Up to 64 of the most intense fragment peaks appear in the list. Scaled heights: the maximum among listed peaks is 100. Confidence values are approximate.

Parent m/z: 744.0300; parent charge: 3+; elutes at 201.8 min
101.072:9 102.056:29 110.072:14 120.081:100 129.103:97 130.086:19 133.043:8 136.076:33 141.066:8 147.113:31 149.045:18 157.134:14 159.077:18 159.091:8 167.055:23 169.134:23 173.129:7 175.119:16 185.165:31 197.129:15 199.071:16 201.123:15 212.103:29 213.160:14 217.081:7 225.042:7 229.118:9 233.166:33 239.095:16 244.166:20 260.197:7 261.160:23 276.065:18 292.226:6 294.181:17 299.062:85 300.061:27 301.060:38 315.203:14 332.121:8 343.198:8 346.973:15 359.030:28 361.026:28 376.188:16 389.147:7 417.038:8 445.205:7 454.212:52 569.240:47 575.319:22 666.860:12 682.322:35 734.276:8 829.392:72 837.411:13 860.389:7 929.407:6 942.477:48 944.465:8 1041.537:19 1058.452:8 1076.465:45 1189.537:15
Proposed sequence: GTALKGGC[+57.0215]DSELVIFLDC[+57.0215]FK
Confidence: 90%
Precursor error: -5.7 ppm | Intensity explained: 62% | Bonds covered: 12 of 19 | Protein match: 2'-5'-oligoadenylate synthase 3 (OAS3, Q9Y6K5) | Protein positions: 66-85 | Organism: Homo sapiens | Observed mass: 2229.068 Da
Assignments: {"F immonium": 120.081, "y1-H2O": 129.103, "y6": 829.392, "y3": 454.212, "y7": 942.477, "y4": 569.240, "b11": 1076.465, "y5": 682.322, "internal IF-CO": 233.166, "internal LV-CO": 185.165, "y1": 147.113, "E immonium": 102.056, "b3-H2O": 212.103, "internal IF": 261.160, "y1-NH3": 130.086, "y8": 1041.537, "internal C[+57.0215]D": 276.065, "b2": 159.077, "y2": 294.181, "internal FLD": 376.188, "internal SE-H2O": 199.071, "internal LD-CO": 201.123, "a4": 315.203, "internal LV": 213.160, "internal LD": 229.118, "b11-H2O": 1058.452, "b4": 343.198, "b2-H2O": 141.066, "C(cam) immonium": 133.043, "b9": 860.389, "internal LDC[+57.0215]": 389.147, "internal SE": 217.081, "b10-H2O": 929.407}

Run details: Sample from Homo sapiens. Sample details: material: peripheral blood mononuclear cells; treatment: inflammatory stimulation plus dexamethasone; extract: nuclear proteins; method: Q Exactive LC-MS/MS. The protein sample was treated with trypsin for digestion. Spectra were acquired by HCD fragmentation.